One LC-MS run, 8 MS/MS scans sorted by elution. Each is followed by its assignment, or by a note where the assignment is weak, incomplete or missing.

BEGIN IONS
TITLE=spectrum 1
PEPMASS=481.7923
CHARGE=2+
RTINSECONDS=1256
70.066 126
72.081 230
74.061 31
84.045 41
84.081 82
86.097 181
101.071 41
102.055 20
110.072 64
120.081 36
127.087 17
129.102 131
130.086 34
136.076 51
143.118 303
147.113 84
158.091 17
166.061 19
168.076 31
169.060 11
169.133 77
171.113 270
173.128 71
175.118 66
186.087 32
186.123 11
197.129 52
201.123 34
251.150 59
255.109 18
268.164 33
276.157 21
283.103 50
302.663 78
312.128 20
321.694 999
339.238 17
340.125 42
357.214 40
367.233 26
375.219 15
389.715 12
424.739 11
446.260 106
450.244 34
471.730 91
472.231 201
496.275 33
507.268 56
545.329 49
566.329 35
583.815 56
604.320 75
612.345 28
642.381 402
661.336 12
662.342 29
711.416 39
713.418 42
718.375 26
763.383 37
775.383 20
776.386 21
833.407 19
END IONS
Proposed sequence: unknown

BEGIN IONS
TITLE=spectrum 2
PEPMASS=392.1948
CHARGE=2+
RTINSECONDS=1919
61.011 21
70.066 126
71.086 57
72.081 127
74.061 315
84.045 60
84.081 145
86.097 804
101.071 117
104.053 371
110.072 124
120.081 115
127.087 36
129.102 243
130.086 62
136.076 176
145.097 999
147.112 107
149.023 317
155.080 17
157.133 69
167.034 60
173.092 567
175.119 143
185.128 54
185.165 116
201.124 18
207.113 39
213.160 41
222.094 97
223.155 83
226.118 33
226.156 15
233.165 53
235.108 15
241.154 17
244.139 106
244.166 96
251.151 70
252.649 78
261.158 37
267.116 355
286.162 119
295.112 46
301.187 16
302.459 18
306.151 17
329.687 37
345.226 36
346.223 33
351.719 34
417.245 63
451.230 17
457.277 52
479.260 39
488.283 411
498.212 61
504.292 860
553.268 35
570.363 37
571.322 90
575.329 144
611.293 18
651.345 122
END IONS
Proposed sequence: no reliable match

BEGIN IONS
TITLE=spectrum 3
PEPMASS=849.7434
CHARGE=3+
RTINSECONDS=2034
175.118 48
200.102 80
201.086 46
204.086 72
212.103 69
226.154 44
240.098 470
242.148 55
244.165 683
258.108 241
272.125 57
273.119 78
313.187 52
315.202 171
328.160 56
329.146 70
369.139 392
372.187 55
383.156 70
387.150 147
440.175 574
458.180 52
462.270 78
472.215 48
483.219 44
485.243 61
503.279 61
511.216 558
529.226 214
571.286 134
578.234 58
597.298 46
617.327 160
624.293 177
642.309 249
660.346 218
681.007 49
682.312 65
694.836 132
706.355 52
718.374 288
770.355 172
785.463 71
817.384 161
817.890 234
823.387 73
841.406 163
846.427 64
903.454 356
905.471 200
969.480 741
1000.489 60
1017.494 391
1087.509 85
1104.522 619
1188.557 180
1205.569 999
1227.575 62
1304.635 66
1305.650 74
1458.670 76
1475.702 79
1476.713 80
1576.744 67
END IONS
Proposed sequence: none found
Part of the spectrum fits: EQEAALQAQTGNVTSNGQTNSTAPK, 3+, precursor 849.08. Ions: 244.165 y2 | 258.108 b2 | 315.202 y3 | 387.150 b3 | 503.279 y5 | 529.226 b5 | 617.327 y6 | 642.309 b6 | 718.374 y7 | 841.406 b8 | 846.427 y8 | 903.454 y9 | 1017.494 y10 | 1104.522 y11 | 1205.569 y12 | 1475.702 y15

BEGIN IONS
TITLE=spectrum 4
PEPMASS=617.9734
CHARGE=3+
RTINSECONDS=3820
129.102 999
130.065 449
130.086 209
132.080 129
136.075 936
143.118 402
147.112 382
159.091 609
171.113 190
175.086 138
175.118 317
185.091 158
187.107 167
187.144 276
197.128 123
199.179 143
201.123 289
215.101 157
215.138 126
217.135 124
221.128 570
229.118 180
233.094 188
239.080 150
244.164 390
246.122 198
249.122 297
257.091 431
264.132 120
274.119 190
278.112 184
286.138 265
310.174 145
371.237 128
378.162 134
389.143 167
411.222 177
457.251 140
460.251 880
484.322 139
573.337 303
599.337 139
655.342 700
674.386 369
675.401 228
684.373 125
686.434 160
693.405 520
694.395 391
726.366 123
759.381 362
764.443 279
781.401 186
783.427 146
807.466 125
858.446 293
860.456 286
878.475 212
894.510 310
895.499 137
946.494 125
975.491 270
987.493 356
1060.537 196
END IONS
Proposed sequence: none found

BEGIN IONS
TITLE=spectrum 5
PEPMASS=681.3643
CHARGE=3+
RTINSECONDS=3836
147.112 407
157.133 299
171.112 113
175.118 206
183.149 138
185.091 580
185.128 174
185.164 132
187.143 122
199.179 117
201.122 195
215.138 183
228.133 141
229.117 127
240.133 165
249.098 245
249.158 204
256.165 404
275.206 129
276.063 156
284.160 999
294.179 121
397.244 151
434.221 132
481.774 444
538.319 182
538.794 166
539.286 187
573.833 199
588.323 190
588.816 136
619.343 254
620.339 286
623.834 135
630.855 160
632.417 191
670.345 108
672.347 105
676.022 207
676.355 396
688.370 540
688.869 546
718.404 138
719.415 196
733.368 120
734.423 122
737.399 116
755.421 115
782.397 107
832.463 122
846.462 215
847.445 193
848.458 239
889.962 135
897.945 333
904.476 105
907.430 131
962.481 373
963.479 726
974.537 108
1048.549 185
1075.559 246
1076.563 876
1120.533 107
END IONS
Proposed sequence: none found

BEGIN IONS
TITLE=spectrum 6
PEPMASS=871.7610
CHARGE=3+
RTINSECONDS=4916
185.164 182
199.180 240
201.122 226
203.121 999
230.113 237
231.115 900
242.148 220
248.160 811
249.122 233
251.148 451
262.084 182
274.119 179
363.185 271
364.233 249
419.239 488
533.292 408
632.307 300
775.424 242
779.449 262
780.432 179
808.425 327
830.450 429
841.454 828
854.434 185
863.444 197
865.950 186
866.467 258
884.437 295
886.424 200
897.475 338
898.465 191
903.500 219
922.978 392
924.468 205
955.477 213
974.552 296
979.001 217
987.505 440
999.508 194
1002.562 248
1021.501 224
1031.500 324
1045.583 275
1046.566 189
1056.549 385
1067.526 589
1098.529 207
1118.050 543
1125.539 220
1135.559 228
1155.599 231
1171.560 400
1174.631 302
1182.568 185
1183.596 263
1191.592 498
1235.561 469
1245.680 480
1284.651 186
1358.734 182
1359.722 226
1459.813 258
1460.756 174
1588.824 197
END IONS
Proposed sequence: unknown

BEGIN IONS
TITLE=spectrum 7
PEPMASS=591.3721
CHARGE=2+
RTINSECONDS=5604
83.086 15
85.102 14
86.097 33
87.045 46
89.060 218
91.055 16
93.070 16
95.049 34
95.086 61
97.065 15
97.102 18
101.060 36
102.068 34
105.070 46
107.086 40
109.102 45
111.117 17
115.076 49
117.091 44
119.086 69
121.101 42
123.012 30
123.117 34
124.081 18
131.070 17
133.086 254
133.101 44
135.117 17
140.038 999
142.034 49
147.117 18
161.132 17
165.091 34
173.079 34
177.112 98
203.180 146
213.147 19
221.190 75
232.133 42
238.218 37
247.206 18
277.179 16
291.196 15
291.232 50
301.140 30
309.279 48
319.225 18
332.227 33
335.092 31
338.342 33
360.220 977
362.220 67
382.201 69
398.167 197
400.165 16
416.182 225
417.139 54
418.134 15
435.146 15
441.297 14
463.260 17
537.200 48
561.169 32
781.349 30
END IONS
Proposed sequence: AFRRLLHIR (0.60) / another sequence or form (0.40)
Interpreted peaks: 86.097 imm(L/I)

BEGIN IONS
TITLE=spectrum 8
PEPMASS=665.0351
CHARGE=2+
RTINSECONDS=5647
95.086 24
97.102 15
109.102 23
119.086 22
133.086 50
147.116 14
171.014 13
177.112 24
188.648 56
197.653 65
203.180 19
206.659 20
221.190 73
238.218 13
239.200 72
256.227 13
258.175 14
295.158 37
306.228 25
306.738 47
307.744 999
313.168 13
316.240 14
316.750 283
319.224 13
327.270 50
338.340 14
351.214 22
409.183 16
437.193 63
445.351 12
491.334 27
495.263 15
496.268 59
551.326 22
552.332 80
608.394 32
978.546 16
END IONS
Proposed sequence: none found

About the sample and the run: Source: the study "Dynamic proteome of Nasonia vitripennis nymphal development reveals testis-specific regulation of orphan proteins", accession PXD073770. The sample was taken from Nasonia vitripennis. Protein cleavage by trypsin. The data come from Q Exactive HF.